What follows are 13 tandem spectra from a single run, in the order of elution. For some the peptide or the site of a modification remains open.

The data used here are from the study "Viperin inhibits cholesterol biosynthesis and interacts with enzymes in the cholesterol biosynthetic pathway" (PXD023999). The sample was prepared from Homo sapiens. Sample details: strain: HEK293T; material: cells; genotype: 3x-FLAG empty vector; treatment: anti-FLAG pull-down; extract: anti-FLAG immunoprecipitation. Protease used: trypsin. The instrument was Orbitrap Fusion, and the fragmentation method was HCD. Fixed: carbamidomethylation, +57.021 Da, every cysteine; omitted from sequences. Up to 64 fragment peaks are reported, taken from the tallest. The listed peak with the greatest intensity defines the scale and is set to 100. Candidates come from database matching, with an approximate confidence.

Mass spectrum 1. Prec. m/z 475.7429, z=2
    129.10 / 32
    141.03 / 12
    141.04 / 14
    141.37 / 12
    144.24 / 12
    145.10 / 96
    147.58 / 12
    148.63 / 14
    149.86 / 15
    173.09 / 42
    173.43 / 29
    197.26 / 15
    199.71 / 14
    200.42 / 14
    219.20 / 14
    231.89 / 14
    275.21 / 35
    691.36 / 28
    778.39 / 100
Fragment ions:
m/z 275.21: y2 +KK
m/z 691.36: y6
m/z 778.39: y7 +S
m/z 173.09: b2 +TA
m/z 129.10: y1-H2O
m/z 145.10: a2
Proposed sequence: TASTEADKK
ID confidence: 0.90
PTMs: none | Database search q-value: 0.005 | Observed mass: 949.471 Da

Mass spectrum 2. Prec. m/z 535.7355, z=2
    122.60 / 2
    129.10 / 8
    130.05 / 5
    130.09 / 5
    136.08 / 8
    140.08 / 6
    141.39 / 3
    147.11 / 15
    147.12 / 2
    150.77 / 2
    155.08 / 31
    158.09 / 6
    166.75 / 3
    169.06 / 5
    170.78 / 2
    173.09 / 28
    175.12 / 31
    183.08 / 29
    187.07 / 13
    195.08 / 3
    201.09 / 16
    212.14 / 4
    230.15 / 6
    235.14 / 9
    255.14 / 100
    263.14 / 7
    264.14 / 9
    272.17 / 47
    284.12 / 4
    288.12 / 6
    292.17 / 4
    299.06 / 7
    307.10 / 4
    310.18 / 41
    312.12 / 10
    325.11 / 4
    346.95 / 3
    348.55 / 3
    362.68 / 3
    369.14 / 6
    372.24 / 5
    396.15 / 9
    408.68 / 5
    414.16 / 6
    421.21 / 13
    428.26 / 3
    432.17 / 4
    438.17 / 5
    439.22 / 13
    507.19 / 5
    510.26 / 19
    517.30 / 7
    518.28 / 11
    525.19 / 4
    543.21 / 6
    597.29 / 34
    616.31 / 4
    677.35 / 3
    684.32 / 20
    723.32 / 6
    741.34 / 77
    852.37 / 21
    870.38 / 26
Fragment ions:
m/z 147.11: y1 +K
m/z 310.18: y2 +Y
m/z 439.22: y3 +E
m/z 510.26: y4 +A
m/z 597.29: y5 +S
m/z 684.32: y6 +S
m/z 741.34: y7 +G
m/z 870.38: y8 +E
m/z 201.09: b2 +EA
m/z 129.10: y1-H2O
m/z 130.09: y1-NH3
m/z 292.17: y2-H2O
m/z 421.21: y3-H2O
m/z 723.32: y7-H2O
m/z 852.37: y8-H2O
m/z 183.08: b2-H2O
m/z 312.12: b3-H2O
m/z 369.14: b4-H2O
m/z 543.21: b6-H2O
m/z 173.09: a2
m/z 169.06: EG-H2O internal
m/z 187.07: EG internal
m/z 288.12: SAE internal
m/z 136.08: Imm-Y
Proposed sequence: EAEGSSAEYK
ID confidence: 0.99
PTMs: none | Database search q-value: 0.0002 | Observed mass: 1069.456 Da

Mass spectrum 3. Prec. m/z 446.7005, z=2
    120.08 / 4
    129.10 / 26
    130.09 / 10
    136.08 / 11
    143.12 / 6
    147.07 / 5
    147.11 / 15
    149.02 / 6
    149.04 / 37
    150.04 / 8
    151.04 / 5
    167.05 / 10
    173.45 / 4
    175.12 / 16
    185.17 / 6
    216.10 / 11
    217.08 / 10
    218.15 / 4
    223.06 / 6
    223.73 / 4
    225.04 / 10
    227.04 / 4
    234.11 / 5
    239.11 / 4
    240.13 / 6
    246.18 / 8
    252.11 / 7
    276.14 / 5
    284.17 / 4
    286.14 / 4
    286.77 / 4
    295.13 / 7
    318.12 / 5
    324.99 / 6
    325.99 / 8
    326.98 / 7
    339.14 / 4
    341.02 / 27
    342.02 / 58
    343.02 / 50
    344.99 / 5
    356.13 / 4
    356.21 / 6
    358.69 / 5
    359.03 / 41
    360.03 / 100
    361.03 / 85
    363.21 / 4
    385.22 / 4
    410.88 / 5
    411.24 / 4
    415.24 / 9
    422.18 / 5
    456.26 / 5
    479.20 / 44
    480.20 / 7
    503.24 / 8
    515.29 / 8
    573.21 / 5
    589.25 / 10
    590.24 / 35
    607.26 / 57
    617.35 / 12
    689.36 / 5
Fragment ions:
m/z 175.12: y1 +R
m/z 422.18: y3 +SC
m/z 479.20: y4 +G
m/z 607.26: y5 +Q
m/z 286.14: b3 +DGI
m/z 318.12: y2-NH3
m/z 589.25: y5-H2O
m/z 590.24: y5-NH3
m/z 295.13: y5-H2O 2+
Proposed sequence: DGIQGSCR
ID confidence: 0.90
PTMs: only the fixed ones | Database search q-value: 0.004 | Observed mass: 891.386 Da

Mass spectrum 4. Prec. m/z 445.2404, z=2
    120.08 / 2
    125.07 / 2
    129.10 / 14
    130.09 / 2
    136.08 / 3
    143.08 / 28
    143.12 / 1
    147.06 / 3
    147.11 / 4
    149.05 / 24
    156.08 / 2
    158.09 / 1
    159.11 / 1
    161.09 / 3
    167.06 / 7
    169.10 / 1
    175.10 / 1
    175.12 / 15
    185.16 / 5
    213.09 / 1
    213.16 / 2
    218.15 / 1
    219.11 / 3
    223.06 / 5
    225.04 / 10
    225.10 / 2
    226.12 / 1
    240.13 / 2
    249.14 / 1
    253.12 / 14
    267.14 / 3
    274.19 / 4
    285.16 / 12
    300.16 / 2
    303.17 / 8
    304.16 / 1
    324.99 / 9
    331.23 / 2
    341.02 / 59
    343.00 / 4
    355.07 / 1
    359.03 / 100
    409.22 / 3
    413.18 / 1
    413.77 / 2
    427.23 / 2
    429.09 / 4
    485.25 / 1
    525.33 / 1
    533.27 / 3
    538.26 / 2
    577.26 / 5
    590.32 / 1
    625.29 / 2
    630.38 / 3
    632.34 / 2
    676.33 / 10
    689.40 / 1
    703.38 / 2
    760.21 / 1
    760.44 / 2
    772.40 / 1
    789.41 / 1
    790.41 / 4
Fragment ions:
m/z 175.12: y1 +R
m/z 274.19: y2 +V
m/z 533.27: y5 +SGD
m/z 632.34: y6 +V
m/z 703.38: y7 +A
m/z 790.41: y8 +S
m/z 158.09: y1-NH3
m/z 169.10: b2-H2O
m/z 240.13: b3-H2O
m/z 159.11: a2
Proposed sequence: VSAVSGDVR
ID confidence: 0.90
PTMs: none | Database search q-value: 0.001 | Observed mass: 888.466 Da

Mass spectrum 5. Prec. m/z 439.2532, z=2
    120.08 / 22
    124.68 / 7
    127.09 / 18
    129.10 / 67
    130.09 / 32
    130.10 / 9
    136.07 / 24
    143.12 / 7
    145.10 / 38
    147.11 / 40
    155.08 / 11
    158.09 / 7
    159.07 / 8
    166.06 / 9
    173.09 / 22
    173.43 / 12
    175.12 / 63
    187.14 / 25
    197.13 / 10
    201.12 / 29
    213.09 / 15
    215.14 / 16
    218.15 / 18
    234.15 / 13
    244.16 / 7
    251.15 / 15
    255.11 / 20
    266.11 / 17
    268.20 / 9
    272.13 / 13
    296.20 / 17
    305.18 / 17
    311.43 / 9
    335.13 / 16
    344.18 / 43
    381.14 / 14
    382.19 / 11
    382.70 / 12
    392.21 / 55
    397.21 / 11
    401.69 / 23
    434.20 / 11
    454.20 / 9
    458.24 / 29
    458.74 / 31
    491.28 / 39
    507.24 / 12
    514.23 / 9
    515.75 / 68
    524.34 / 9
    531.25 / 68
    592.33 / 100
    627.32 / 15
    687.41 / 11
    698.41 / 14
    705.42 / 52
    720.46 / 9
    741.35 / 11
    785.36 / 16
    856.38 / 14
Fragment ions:
m/z 147.11: y1 +K
m/z 234.15: y2 +S
m/z 491.28: y4 +EK
m/z 592.33: y5 +T
m/z 705.42: y6 +L
m/z 173.09: b2 +TA
m/z 129.10: y1-H2O
m/z 130.09: y1-NH3
m/z 687.41: y6-H2O
m/z 155.08: b2-H2O
m/z 145.10: a2
m/z 344.18: LTE internal
Proposed sequence: TALTEKSK
ID confidence: 0.99
PTMs: none | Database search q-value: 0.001 | Observed mass: 876.492 Da

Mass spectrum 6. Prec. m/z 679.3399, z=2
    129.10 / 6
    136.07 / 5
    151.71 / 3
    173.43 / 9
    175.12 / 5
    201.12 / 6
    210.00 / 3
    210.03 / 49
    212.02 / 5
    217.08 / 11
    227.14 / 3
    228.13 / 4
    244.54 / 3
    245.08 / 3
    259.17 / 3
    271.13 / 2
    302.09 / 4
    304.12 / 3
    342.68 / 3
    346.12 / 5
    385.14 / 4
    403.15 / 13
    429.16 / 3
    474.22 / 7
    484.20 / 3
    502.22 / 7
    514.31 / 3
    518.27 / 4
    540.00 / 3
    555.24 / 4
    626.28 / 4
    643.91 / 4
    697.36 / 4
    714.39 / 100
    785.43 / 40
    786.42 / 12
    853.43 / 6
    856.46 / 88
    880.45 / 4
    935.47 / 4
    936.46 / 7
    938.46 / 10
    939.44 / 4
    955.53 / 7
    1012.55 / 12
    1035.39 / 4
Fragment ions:
m/z 175.12: y1 +R
m/z 518.27: y6
m/z 714.39: y8 +PV
m/z 785.43: y9 +A
m/z 856.46: y10 +A
m/z 955.53: y11 +V
m/z 1012.55: y12 +G
m/z 217.08: b2 +TD
m/z 346.12: b3 +E
m/z 403.15: b4 +G
m/z 502.22: b5 +V
m/z 697.36: y8-NH3
m/z 385.14: b4-H2O
m/z 484.20: b5-H2O
m/z 555.24: b6-H2O
m/z 626.28: b7-H2O
m/z 474.22: a5
m/z 228.13: GVA internal
m/z 245.08: DE internal
Proposed sequence: TDEGVAAPVSGGAAR
ID confidence: 0.99
PTMs: none | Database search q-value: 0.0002 | Observed mass: 1356.665 Da

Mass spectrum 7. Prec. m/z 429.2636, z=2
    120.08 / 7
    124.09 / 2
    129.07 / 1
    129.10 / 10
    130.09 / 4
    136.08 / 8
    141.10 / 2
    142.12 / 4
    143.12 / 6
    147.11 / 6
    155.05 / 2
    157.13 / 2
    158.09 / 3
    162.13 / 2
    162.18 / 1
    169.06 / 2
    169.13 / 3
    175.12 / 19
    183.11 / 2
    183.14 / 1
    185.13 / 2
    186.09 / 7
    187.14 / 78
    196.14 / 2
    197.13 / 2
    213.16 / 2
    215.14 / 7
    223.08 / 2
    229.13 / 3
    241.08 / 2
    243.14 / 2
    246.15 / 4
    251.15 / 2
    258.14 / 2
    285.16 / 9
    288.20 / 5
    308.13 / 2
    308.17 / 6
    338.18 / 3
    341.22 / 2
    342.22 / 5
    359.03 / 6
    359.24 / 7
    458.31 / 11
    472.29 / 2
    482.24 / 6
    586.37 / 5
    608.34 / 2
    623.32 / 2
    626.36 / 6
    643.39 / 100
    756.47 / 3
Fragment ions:
m/z 175.12: y1 +R
m/z 246.15: y2 +A
m/z 359.24: y3 +L
m/z 458.31: y4 +V
m/z 586.37: y5 +Q
m/z 643.39: y6 +G
m/z 756.47: y7 +I
m/z 215.14: b2 +TI
m/z 158.09: y1-NH3
m/z 229.13: y2-NH3
m/z 342.22: y3-NH3
m/z 626.36: y6-NH3
m/z 197.13: b2-H2O
m/z 187.14: a2
m/z 157.13: LA-CO internal
m/z 185.13: LA internal
m/z 186.09: GQ internal
m/z 213.16: VL internal
m/z 341.22: QVL internal
Proposed sequence: TIGQVLAR
ID confidence: 0.65
Next best: TIGNLIAR (prob. 0.35)
Another sequence also explains some of the peaks.
Observed mass: 856.513 Da

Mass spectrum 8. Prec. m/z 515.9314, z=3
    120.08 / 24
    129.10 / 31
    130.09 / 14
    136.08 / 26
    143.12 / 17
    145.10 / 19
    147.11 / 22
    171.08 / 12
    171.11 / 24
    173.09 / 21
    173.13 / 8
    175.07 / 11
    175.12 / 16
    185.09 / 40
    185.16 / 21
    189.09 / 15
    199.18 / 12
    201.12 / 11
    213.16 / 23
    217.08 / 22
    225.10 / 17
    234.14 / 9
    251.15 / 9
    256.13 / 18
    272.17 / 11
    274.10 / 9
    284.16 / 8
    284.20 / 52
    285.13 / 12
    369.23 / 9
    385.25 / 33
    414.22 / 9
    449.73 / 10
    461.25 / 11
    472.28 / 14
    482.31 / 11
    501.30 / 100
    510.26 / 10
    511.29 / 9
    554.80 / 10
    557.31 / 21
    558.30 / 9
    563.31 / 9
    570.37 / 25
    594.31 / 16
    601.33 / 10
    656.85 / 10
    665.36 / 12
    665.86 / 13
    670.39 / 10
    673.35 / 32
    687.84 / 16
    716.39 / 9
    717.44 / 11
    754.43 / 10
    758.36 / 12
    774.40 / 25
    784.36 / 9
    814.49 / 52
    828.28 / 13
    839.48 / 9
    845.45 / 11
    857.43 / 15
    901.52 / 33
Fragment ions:
m/z 175.12: y1 +R
m/z 272.17: y2 +P
m/z 570.37: y5 +GLK
m/z 717.44: y6 +F
m/z 814.49: y7 +P
m/z 901.52: y8 +S
m/z 563.31: y10 2+ +SH
m/z 665.36: y12 2+ +GF
m/z 217.08: b2 +TD
m/z 274.10: b3 +G
m/z 554.80: y10-NH3 2+
m/z 189.09: a2
m/z 510.26: prec-NH3 3+
m/z 120.08: Imm-F
m/z 665.86: y12 2+ isotope
Proposed sequence: TDGFSHSPFGLKPR
ID confidence: 0.99
PTMs: none | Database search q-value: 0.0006 | Observed mass: 1544.772 Da

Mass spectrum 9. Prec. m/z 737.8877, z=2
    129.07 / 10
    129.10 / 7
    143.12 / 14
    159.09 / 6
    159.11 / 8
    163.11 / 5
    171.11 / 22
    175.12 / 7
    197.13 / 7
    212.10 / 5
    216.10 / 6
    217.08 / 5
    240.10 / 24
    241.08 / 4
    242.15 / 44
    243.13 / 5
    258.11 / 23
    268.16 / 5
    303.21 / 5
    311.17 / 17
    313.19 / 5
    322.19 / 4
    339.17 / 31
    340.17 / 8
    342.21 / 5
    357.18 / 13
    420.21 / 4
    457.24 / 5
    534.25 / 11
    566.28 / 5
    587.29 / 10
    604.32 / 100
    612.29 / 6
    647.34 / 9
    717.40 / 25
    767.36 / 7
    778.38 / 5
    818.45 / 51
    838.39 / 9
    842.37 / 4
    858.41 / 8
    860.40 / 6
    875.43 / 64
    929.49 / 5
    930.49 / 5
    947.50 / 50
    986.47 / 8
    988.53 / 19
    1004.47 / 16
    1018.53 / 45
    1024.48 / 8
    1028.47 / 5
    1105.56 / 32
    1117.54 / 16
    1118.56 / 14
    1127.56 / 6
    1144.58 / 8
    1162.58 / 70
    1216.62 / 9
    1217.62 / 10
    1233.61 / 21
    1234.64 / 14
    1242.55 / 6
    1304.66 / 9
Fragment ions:
m/z 175.12: y1 +R
m/z 322.19: y2 +F
m/z 604.32: y5 +PAN
m/z 717.40: y6 +L
m/z 818.45: y7 +T
m/z 947.50: y8 +E
m/z 1018.53: y9 +A
m/z 1105.56: y10 +S
m/z 1162.58: y11 +G
m/z 1233.61: y12 +A
m/z 1304.66: y13 +A
m/z 171.11: b2 +GL
m/z 242.15: b3 +A
m/z 313.19: b4 +A
m/z 457.24: b6 +GS
m/z 587.29: y5-NH3
m/z 929.49: y8-H2O
m/z 1144.58: y11-H2O
m/z 143.12: a2
m/z 129.07: AG internal
m/z 216.10: AGS internal
m/z 930.49: y8-H2O isotope
Proposed sequence: GLAAGSAETLPANFR
ID confidence: 0.99
PTMs: none | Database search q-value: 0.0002 | Observed mass: 1473.761 Da

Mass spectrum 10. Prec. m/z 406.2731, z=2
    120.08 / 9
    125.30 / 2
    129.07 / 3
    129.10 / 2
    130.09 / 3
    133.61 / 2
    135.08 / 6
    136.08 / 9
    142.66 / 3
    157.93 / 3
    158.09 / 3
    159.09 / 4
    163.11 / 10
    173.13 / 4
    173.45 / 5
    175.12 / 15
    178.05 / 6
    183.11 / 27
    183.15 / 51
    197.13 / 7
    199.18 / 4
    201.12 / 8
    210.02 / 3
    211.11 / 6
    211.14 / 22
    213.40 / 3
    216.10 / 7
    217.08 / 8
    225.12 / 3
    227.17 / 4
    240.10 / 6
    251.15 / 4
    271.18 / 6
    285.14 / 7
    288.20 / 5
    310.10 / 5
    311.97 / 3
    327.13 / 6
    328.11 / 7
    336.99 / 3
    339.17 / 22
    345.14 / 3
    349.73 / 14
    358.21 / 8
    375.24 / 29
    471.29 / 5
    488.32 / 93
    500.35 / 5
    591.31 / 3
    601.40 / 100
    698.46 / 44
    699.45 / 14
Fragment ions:
m/z 175.12: y1 +R
m/z 288.20: y2 +L
m/z 375.24: y3 +S
m/z 488.32: y4 +I
m/z 601.40: y5 +L
m/z 698.46: y6 +P
m/z 349.73: y6 2+
m/z 211.14: b2 +LP
m/z 158.09: y1-NH3
m/z 271.18: y2-NH3
m/z 358.21: y3-NH3
m/z 471.29: y4-NH3
m/z 183.15: a2
m/z 173.13: IS-CO internal
m/z 183.11: IS-H2O internal
m/z 199.18: LI-CO internal
m/z 201.12: IS internal
m/z 227.17: LI internal
Proposed sequence: LPLISLR
ID confidence: 0.98
PTMs: none | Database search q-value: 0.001 | Observed mass: 810.532 Da

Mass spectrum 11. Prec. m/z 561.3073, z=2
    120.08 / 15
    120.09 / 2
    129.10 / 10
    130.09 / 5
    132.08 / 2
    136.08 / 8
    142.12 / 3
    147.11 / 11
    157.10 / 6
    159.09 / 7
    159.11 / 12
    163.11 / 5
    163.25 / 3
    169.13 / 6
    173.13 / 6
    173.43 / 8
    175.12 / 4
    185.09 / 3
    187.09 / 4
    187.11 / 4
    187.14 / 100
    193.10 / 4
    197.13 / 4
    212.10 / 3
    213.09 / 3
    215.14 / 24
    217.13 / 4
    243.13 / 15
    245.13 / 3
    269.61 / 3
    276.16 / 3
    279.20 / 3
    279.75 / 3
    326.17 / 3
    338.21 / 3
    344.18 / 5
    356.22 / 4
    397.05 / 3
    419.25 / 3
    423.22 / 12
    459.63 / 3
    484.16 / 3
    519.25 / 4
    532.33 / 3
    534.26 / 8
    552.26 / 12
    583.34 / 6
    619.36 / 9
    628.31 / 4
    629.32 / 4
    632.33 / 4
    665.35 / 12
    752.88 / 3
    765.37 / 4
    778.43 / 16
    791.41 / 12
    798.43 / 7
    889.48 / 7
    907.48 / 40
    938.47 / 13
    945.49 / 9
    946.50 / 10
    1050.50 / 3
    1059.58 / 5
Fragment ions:
m/z 147.11: y1 +K
m/z 276.16: y2 +E
m/z 423.22: y3 +F
m/z 552.26: y4 +E
m/z 665.35: y5 +I
m/z 778.43: y6 +L
m/z 907.48: y7 +E
m/z 215.14: b2 +TI
m/z 344.18: b3 +E
m/z 129.10: y1-H2O
m/z 130.09: y1-NH3
m/z 534.26: y4-H2O
m/z 889.48: y7-H2O
m/z 197.13: b2-H2O
m/z 326.17: b3-H2O
m/z 187.14: a2
m/z 243.13: IE internal
m/z 338.21: IEL-H2O internal
m/z 356.22: IEL internal
m/z 120.08: Imm-F
Proposed sequence: TIELIEFEK
ID confidence: 0.99
PTMs: none | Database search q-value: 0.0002 | Observed mass: 1120.600 Da

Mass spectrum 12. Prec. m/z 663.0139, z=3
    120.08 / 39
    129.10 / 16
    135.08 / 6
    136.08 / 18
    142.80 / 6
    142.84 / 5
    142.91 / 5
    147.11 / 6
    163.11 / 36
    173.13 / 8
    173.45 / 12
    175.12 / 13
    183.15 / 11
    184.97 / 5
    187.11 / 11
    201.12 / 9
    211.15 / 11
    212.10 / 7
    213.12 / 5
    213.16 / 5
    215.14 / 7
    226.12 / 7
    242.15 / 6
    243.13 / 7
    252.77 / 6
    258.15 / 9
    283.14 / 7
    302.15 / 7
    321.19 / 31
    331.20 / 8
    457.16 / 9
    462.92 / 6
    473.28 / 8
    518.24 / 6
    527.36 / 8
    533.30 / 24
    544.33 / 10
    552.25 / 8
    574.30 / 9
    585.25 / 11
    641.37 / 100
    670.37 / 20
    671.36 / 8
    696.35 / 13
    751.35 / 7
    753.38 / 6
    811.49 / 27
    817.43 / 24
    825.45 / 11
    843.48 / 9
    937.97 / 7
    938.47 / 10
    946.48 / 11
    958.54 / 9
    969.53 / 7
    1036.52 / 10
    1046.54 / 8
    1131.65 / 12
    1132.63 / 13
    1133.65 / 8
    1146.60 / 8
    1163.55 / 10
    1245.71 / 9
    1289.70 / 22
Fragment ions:
m/z 175.12: y1 +R
m/z 473.28: y4 +NIA
m/z 544.33: y5 +A
m/z 641.37: y6 +P
m/z 321.19: y6 2+
m/z 811.49: y8 +GL
m/z 1289.70: y12
m/z 211.15: b2 +IP
m/z 183.15: a2
m/z 283.14: PAN internal
m/z 457.16: PEDD internal
m/z 585.25: PEDDK internal
m/z 120.08: Imm-F
Proposed sequence: IPEDDKPSFFGLPANIAR
ID confidence: 0.90
PTMs: none | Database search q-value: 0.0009 | Observed mass: 1986.020 Da

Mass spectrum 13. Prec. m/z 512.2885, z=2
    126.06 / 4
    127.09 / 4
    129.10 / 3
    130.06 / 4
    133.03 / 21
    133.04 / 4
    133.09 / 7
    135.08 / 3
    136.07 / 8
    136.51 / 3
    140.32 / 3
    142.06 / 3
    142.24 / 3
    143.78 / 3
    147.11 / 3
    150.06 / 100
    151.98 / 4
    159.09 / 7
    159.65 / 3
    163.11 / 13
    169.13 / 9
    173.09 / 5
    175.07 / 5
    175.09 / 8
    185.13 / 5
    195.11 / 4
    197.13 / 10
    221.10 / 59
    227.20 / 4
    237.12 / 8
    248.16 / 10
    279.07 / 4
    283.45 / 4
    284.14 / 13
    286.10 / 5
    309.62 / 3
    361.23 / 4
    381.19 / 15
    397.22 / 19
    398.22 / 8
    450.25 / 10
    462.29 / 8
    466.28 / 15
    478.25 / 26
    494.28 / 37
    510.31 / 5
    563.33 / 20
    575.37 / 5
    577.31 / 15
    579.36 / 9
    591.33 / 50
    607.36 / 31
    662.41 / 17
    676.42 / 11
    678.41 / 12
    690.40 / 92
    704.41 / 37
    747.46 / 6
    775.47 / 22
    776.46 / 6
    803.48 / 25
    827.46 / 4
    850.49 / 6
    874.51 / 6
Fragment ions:
m/z 147.11: y1 +K
m/z 690.40: y6
m/z 827.46: y7 +H
m/z 197.13: b2 +PV
m/z 577.31: b5 +HSR
m/z 129.10: y1-H2O
m/z 169.13: a2
Proposed sequence: PVHSRGDKK
ID confidence: 0.85
Next best: another sequence or form (prob. 0.15)
PTMs: none | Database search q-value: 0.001 | Observed mass: 1022.562 Da